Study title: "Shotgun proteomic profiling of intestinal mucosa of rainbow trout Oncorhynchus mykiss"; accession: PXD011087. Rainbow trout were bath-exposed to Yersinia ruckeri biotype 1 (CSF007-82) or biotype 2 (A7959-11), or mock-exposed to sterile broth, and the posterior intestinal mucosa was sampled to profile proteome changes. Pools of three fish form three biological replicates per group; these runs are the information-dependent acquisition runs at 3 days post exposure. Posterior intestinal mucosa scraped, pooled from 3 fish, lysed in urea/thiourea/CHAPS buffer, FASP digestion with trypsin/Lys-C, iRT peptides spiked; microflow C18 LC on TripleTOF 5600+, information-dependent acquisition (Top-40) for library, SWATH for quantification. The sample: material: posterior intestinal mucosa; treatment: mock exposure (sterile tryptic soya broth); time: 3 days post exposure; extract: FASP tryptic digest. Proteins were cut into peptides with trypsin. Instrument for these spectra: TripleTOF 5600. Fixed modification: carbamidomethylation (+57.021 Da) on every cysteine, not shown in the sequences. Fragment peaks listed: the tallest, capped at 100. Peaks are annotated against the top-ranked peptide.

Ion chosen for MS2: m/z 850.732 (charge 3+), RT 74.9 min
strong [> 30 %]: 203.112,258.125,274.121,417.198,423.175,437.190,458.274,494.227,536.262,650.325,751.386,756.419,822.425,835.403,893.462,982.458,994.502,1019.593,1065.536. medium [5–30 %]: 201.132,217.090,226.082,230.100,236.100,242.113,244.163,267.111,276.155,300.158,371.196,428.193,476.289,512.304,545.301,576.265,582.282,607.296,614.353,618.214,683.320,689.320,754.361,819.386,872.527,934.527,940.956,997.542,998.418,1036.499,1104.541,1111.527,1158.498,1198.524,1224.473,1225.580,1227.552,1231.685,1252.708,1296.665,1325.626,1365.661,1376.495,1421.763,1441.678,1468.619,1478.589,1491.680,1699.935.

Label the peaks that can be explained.
- b2, 274.12
- y2, 276.16
- int(ALD), 300.16
- int(SSLE), 417.20
- b3, 437.19
- b4, 536.26
- y5-H2O, 545.30
- b5, 607.30
- y6, 650.33
- y7, 751.39
- y8, 822.43
- b7, 835.40
- y9, 893.46
- b8, 982.46
- y10, 994.50
- y11, 1065.54
- b9, 1111.53
- b10, 1225.58
- y13, 1325.63
- b12-NH3, 1468.62

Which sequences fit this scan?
{"LCYVALDFENEMATAATSSSLEK": "very high"}

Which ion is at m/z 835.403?
Identity of m/z 835.403: b7 - the first 7 residues (LCYVALD), charge 1+.

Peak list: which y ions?
y2, y6, y7, y8, y9, y10, y11 and y13.

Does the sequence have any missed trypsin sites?
No, none.

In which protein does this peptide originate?
Actin alpha 2, smooth muscle (LOC110491380, A0A8C7PYN7), residues 230 to 252.